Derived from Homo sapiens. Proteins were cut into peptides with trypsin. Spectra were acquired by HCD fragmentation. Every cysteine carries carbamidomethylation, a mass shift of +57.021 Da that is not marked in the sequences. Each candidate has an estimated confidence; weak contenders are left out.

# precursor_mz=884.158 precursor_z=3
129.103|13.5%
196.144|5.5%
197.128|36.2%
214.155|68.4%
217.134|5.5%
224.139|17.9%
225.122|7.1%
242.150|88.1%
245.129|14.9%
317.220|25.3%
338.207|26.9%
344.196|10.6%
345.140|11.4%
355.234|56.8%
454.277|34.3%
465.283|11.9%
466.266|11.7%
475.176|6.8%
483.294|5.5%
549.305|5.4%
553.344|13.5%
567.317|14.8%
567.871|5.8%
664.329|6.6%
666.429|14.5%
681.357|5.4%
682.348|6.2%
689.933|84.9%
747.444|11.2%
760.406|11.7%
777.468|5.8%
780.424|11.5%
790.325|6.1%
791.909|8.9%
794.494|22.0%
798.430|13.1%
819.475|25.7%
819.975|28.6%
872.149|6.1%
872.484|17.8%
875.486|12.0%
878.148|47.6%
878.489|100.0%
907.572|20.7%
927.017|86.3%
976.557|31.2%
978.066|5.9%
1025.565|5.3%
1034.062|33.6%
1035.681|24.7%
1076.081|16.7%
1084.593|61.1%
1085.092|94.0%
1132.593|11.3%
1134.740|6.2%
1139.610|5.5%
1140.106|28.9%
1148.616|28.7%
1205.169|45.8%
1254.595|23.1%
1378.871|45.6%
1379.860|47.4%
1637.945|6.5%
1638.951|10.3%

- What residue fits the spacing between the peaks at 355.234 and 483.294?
  Difference 128.060, in line with glutamine (Q) (residue mass 128.059).

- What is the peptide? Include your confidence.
  QLLQTDVSQGSDPFVKIQLVHGLK (99%)

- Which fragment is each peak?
  m/z 129.103: y1-H2O
m/z 214.155: a2
m/z 217.134: internal-PF-CO
m/z 224.139: b2-H2O
m/z 225.122: b2-NH3
m/z 242.150: b2
m/z 245.129: internal-PF
m/z 317.220: y3
m/z 338.207: b3-NH3
m/z 344.196: internal-PFV
m/z 345.140: internal-QTD
m/z 355.234: b3
m/z 454.277: y4
m/z 465.283: b4-H2O
m/z 466.266: b4-NH3
m/z 483.294: b4
m/z 553.344: y5
m/z 567.317: b5-NH3
m/z 567.871: y10^2
m/z 666.429: y6
m/z 681.357: b6-H2O
m/z 682.348: b6-NH3
m/z 689.933: y12^2
m/z 747.444: y13^2
m/z 777.468: y7-NH3
m/z 780.424: b7-H2O
m/z 794.494: y7
m/z 798.430: b7
m/z 819.475: y15^2
m/z 819.975: y15^2+i
m/z 878.148: prec-H2O^3
m/z 878.489: prec-NH3^3
m/z 907.572: y8
m/z 927.017: y17^2
m/z 976.557: y18^2
m/z 1025.565: y19-NH3^2
m/z 1034.062: y19^2
m/z 1035.681: y9
m/z 1076.081: y20-NH3^2
m/z 1084.593: y20^2
m/z 1085.092: y20^2+i
m/z 1134.740: y10
m/z 1139.610: y21-H2O^2
m/z 1140.106: y21-NH3^2
m/z 1148.616: y21^2
m/z 1205.169: y22^2
m/z 1254.595: b12-H2O
m/z 1378.871: y12
m/z 1637.945: y15
m/z 1638.951: y15+i

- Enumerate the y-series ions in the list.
  y3, y4, y5, y6, y7, y8, y9, y10, y12, y13, y15, y17, y18, y19, y20, y21 and y22.

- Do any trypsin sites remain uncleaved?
  No cut occurred after K16, so the count is 1.